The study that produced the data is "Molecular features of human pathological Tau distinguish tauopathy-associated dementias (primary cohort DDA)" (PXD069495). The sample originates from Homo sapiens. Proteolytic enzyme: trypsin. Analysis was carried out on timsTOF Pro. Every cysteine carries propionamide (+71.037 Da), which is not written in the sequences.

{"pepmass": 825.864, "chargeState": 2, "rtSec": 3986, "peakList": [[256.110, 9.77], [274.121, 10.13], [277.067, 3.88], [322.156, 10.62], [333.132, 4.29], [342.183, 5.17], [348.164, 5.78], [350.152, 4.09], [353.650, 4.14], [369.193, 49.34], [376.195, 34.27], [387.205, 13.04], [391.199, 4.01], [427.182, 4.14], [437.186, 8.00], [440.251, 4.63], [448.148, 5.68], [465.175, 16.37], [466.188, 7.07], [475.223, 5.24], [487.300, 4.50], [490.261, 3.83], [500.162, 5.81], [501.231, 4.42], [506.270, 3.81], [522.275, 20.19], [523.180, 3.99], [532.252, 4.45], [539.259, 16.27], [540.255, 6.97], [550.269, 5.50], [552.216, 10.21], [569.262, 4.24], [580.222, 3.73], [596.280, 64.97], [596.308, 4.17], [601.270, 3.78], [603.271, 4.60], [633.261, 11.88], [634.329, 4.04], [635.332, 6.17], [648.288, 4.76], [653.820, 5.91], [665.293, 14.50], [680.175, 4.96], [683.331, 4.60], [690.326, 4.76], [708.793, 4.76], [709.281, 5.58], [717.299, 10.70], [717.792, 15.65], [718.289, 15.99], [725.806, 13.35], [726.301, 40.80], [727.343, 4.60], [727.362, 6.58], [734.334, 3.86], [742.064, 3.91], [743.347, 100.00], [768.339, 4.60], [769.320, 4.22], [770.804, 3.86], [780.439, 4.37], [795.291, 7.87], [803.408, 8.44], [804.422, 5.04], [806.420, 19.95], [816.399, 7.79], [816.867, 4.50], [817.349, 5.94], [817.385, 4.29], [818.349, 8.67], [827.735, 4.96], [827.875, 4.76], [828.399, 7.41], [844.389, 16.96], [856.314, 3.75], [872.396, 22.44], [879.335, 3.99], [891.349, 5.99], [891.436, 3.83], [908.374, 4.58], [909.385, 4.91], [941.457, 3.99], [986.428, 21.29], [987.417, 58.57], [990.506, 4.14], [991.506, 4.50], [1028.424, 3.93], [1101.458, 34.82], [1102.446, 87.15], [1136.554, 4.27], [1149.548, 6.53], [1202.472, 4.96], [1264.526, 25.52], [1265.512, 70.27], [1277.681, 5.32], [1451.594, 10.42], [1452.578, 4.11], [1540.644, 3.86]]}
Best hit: ISWYDNEFGYSNR
P(correct): 99%
PTMs: none | Elemental formula: C75H99N19O24 | Intensity explained: 42% | Backbone bonds with an ion: 10 of 12 | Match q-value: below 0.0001 | Peptide ends: one end was not made by the enzyme | Stretches of unproven order: S11-R13
Peak identities:
- y6, 743.35
- y5, 596.28
- b3-H2O, 369.19
- y9, 1101.46
- y3, 376.20
- y10, 1264.53
- y7, 872.40
- y8, 986.43
- a4, 522.28
- int WYD, 465.18
- y4, 539.26
- b5, 665.29
- y11(2+), 725.81
- b3, 387.21
- y11-NH3(2+), 717.30
- int SWY, 437.19
- b7-NH3, 891.35
- parent-NH3(2+), 817.35
- b4, 550.27
- b7 M+1, 909.39
- b7, 908.37
- parent-H2O(2+), 816.87
- b4-H2O, 532.25
- y12(2+), 769.32